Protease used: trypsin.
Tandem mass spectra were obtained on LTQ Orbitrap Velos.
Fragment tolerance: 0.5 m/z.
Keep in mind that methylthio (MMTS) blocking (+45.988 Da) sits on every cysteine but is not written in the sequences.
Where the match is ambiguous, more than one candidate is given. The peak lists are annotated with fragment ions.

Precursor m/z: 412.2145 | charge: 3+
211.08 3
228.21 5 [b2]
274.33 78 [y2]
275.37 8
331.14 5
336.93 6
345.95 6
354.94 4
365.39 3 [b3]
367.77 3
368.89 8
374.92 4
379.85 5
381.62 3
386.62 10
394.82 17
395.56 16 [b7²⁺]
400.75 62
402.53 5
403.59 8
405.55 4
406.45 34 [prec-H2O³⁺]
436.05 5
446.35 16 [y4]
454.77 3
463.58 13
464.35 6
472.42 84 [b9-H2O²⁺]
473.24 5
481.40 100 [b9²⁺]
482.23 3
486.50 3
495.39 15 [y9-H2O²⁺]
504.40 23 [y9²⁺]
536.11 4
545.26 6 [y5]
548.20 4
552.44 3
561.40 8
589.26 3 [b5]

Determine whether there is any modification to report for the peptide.
Nope.

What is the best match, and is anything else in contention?
1. LNHSHTVGDVR - 0.99

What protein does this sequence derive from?
Uncharacterized protein (BEMITA_LOCUS12405, A0A9P0F686), residues 334 to 344.

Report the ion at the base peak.
Peak m/z 481.40 -> b9²⁺: the first 9 residues (LNHSHTVGD), charge 2+.